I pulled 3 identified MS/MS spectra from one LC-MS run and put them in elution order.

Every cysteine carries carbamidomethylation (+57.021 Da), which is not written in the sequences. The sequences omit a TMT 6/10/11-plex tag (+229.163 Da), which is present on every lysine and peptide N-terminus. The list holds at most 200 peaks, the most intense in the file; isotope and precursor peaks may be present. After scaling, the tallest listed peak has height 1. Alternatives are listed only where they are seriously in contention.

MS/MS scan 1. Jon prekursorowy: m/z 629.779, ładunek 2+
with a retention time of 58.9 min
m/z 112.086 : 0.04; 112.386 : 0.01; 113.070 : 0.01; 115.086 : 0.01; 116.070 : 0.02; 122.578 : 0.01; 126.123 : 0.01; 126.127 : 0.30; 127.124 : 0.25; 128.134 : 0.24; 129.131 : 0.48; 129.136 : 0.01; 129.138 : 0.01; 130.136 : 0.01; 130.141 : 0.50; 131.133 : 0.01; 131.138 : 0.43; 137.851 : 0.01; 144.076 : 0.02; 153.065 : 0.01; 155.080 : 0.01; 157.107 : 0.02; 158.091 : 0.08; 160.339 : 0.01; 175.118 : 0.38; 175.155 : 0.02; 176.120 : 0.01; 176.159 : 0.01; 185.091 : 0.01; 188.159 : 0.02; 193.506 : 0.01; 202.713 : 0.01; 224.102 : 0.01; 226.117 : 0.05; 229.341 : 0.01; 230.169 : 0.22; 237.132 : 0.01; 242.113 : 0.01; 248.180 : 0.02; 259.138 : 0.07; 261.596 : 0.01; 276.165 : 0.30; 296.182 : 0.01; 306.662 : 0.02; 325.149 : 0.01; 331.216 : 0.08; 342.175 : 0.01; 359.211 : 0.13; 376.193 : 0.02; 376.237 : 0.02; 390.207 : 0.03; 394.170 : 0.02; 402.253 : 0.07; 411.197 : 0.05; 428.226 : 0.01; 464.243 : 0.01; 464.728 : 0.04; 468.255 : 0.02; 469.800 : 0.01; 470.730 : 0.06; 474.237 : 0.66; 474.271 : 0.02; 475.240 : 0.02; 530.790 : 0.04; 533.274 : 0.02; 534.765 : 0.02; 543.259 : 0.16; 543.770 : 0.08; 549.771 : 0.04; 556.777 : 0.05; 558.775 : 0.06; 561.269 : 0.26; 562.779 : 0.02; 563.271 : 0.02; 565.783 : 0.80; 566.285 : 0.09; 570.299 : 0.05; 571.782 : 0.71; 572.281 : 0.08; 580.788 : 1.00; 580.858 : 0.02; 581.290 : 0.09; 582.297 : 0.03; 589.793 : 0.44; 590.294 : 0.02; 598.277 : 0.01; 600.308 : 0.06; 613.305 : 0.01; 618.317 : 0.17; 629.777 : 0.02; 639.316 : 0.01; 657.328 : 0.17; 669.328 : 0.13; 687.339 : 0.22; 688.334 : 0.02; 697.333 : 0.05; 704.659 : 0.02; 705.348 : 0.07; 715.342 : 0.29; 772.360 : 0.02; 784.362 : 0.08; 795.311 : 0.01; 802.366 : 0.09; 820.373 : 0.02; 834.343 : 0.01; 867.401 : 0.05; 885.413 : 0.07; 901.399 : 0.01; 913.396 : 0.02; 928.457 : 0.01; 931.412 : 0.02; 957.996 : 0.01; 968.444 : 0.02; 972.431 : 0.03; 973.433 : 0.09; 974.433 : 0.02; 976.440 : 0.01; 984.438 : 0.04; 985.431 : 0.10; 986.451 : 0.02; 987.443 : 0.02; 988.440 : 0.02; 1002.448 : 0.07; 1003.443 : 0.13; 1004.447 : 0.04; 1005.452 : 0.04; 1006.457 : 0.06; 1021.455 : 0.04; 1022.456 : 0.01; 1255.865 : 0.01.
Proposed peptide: EDS(+79.97)PGSTTR
Match probability: 0.98
Modifications: phosphorylation on S3 | Matched intensity: 55% | Protein's organism: Chlamydomonas reinhardtii | Observed mass: 1257.543 Da
Fragment ions:
mz,ion
580.788,precursor-H3PO4(2+)
474.237,b2
130.141,reporter ion
129.131,reporter ion
131.138,reporter ion
175.118,y1
126.127,reporter ion
276.165,y2
127.124,reporter ion
128.134,reporter ion
230.169,whole tag
687.339,y7-H3PO4
618.317,y6
543.259,b3-H3PO4
359.211,b1
581.290,precursor-H3PO4(2+)+i
802.366,y8-H3PO4
331.216,a1
784.362,b6-H3PO4
158.091,y1-NH3
259.138,y2-NH3
885.413,b7-H3PO4
600.308,y6-H2O
697.333,b5-H3PO4
112.086,imm R-NH3
986.451,b8-H3PO4
157.107,y1-H2O
475.240,b2+i
629.777,precursor(2+)
131.133,reporter ion
130.136,reporter ion
126.123,reporter ion
242.113,int. PGS
129.136,reporter ion
155.080,int. PG
464.243,y4
795.311,b5
224.102,int. PGS-H2O
129.138,reporter ion
176.120,y1+i

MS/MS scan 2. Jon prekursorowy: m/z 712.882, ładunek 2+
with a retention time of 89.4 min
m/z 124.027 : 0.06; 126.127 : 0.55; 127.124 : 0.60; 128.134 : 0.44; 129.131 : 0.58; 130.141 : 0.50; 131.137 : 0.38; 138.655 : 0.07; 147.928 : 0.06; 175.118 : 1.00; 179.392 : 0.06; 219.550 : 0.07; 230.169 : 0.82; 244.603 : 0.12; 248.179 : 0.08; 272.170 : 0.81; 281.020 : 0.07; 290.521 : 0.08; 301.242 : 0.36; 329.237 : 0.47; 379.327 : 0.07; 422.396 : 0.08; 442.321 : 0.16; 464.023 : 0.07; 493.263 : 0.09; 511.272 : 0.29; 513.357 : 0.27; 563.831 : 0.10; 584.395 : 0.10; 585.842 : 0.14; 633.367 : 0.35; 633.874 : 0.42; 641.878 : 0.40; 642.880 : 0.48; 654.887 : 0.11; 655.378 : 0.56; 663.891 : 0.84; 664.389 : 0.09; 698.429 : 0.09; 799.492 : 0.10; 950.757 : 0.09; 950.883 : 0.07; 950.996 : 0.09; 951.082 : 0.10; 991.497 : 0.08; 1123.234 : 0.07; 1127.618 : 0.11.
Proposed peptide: VLAAGGTS(+79.97)QRR
Match probability: 0.85
Close rivals: VLAAGGT(+79.97)SQRR, 0.10
Modifications: phosphorylation on S8 | Matched intensity: 58% | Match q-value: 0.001 | Protein's organism: Chlamydomonas reinhardtii | Observed mass: 1423.749 Da
Fragment ions (best match):
mz,ion
175.118,y1
663.891,precursor-H3PO4(2+)
230.169,whole tag
127.124,reporter ion
129.131,reporter ion
126.127,reporter ion
130.141,reporter ion
329.237,b1
128.134,reporter ion
131.137,reporter ion
301.242,a1
513.357,b3
442.321,b2
799.492,b7
584.395,b4
664.389,precursor-H3PO4(2+)+i

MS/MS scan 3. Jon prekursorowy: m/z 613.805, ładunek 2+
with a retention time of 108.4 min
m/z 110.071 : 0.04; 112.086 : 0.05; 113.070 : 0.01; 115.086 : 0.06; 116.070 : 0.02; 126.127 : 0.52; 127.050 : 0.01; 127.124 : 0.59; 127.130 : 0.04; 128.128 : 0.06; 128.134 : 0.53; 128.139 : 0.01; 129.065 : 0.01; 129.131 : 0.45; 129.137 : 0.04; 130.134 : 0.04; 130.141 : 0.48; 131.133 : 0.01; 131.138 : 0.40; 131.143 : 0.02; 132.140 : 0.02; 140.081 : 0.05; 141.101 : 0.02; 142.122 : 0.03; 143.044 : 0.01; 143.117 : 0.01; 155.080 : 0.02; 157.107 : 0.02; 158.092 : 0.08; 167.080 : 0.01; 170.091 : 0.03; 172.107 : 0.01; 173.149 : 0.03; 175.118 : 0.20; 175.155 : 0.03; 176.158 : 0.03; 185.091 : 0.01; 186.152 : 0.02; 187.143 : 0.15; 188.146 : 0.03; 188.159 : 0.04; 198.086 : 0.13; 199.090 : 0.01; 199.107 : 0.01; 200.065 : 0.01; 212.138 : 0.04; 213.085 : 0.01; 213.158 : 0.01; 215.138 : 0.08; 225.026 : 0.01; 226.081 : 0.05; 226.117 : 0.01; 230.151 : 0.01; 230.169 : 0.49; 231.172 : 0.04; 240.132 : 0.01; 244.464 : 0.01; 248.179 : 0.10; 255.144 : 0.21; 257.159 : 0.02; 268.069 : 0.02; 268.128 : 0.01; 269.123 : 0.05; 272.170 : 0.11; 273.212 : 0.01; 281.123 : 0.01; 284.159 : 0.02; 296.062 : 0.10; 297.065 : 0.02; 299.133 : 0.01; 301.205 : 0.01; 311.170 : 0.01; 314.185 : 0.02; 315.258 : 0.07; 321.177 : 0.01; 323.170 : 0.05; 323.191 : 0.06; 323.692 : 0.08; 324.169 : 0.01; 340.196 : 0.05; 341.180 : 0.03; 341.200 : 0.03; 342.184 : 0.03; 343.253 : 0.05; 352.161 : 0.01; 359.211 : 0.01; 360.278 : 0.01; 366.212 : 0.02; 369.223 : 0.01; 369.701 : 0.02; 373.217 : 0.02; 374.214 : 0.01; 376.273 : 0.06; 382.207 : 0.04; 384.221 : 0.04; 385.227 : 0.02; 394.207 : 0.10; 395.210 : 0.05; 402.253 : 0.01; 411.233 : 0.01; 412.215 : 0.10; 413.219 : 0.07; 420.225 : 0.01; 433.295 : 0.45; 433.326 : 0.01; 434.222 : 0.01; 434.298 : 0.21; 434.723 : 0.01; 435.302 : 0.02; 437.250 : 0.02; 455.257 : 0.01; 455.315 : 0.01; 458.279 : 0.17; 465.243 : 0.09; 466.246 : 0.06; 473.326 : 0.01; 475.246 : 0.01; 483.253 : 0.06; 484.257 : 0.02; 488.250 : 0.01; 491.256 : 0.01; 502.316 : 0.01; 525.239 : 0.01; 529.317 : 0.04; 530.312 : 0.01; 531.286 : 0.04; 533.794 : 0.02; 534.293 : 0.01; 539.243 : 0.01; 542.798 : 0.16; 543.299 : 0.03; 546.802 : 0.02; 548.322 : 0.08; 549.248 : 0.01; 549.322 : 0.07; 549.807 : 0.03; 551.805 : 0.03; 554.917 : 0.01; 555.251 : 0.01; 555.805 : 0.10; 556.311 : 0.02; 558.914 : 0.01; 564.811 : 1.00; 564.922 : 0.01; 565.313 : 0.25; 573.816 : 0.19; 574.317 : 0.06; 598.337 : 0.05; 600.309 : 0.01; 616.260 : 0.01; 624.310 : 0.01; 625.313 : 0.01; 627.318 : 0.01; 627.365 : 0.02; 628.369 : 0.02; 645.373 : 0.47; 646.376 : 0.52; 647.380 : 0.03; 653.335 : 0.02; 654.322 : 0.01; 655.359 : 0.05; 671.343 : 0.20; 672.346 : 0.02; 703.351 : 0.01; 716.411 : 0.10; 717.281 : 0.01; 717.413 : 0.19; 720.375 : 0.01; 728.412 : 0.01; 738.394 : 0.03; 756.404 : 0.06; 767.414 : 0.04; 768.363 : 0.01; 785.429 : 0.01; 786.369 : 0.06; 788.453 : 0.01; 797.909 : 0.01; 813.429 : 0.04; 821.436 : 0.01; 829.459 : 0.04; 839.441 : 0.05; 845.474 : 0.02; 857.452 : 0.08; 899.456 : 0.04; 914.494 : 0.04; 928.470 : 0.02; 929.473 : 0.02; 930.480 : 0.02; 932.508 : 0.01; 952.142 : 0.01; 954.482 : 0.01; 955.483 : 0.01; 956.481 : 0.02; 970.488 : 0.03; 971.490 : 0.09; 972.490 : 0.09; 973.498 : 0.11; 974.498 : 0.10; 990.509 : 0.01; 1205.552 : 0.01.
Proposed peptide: IDAS(+79.97)GTTPR
Match probability: 0.99
Modifications: phosphorylation on S4 | Matched intensity: 50% | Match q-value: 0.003 | Protein's organism: Chlamydomonas reinhardtii | Observed mass: 1225.595 Da
Fragment ions:
mz,ion
564.811,precursor-H3PO4(2+)
127.124,reporter ion
128.134,reporter ion
126.127,reporter ion
230.169,whole tag
130.141,reporter ion
129.131,reporter ion
131.138,reporter ion
565.313,precursor-H3PO4(2+)+i
255.144,y2-NH3
175.118,y1
671.343,y7-H3PO4
458.279,b2
272.170,y2
296.062,int. AS(+79.97)G
158.092,y1-NH3
857.452,b7-H3PO4
315.258,a1
756.404,b6-H3PO4
786.369,y8-H3PO4
128.128,reporter ion
112.086,imm R-NH3
598.337,b4-H3PO4
343.253,b1
655.359,b5-H3PO4
129.137,reporter ion
127.130,reporter ion
231.172,whole tag+i
130.134,reporter ion
529.317,b3
531.286,y5
297.065,int. AS(+79.97)G+i
132.140,reporter ion+i
157.107,y1-H2O
373.217,y3
131.143,reporter ion
672.346,y7-H3PO4+i
128.139,reporter ion
131.133,reporter ion
600.309,y6-H3PO4

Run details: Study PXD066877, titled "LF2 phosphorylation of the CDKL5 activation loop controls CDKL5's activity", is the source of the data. Species sampled: Chlamydomonas reinhardtii. Flagella proteins separated by SDS-PAGE, in-gel trypsin digestion, TMT 6-plex labelling, high-pH reversed-phase fractionation (8 fractions) or Fe-NTA phosphopeptide enrichment; nanoLC C18 on Q Exactive Plus or Orbitrap Fusion. Recorded for this sample: method: TMT 6-plex, Q Exactive Plus. The digesting enzyme was trypsin. Which fragmentation method? HCD.